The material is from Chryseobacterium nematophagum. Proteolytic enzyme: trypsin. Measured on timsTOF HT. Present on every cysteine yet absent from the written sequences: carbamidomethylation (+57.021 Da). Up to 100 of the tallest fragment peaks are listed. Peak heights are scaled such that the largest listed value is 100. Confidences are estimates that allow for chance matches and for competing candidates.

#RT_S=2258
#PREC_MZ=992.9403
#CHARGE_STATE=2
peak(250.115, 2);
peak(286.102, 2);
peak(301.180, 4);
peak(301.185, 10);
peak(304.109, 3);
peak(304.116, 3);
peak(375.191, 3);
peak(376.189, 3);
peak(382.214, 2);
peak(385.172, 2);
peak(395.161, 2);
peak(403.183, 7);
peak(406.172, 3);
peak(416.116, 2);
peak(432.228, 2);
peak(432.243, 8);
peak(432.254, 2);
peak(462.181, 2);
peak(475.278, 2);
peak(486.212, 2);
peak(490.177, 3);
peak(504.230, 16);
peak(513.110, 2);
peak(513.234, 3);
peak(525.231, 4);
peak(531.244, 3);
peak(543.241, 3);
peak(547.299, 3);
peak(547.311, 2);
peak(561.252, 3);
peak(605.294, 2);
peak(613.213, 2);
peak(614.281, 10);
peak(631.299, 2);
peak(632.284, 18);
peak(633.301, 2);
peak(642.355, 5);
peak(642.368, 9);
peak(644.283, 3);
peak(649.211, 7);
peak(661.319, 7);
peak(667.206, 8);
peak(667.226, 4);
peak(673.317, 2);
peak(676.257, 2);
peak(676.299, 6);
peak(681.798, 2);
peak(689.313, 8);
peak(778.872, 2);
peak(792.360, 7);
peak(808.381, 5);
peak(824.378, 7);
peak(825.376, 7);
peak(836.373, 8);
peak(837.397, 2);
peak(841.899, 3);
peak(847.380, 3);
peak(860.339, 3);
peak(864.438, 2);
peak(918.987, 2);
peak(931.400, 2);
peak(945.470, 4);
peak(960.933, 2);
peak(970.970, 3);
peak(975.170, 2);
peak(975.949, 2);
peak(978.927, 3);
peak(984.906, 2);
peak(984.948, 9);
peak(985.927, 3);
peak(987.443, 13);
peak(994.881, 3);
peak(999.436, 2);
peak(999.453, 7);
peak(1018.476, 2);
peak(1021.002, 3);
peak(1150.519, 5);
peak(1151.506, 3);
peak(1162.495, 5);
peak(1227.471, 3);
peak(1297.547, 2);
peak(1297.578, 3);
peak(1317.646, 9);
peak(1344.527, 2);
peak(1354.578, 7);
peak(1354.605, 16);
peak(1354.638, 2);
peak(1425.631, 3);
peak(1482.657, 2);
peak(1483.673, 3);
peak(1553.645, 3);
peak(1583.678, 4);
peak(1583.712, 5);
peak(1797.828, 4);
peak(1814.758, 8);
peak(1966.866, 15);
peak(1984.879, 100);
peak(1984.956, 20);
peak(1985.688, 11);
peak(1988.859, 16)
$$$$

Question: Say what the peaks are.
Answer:
432.243	y4
661.319	y6 +DN
824.378	y7 +Y
987.443	y8 +Y
1150.519	y9 +Y
1297.578	y10 +F
1354.605	y11 +G
1425.631	y12 +A
1482.657	y13 +G
841.899	y15(2+) +IS
631.299	b7
1553.645	b14
644.283	y6-NH3
286.102	b3-NH3
486.212	b5-NH3
543.241	b6-NH3
614.281	b7-NH3
825.376	y7 13C

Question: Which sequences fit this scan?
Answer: {"TSNISGAGFYYYDNPTSK": "90%"}